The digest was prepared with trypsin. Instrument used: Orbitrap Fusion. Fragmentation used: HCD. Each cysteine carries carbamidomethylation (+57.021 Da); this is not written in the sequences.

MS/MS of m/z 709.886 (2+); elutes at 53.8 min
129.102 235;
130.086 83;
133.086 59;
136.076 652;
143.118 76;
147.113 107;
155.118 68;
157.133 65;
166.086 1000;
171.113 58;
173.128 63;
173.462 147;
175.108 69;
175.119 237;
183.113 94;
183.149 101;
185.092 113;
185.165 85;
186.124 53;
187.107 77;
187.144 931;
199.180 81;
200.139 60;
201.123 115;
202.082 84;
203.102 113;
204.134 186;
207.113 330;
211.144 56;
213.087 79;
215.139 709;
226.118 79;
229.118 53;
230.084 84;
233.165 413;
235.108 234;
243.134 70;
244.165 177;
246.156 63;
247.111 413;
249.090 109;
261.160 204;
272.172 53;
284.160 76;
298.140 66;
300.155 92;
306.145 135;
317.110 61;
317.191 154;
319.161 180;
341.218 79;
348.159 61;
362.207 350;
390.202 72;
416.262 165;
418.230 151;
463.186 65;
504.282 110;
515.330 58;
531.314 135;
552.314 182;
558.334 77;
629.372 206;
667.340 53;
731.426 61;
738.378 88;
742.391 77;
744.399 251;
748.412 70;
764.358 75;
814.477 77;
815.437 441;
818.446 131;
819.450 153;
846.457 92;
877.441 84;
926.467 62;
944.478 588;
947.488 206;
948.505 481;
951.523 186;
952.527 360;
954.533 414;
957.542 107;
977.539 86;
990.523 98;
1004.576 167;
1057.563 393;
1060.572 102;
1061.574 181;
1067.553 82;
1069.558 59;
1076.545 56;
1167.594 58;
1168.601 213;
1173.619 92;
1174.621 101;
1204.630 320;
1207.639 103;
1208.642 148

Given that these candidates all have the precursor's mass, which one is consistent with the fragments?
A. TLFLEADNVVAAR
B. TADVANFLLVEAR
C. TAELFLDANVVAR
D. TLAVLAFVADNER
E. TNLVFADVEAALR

A, that is, TLFLEADNVVAAR.

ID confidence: 0.99
Explained peaks: y1 at 175.119; y2 at 246.156; y3 at 317.191; y4 at 416.262; y5 at 515.330; y6 at 629.372; y7 at 744.399; y8 at 815.437; y9 at 944.478; y10 at 1057.563; y11 at 1204.630; b2 at 215.139; b3 at 362.207; b11 at 1173.619; y9-H2O at 926.467; a2 at 187.144; int VVAA at 341.218; int FLE at 390.202; b11+i at 1174.621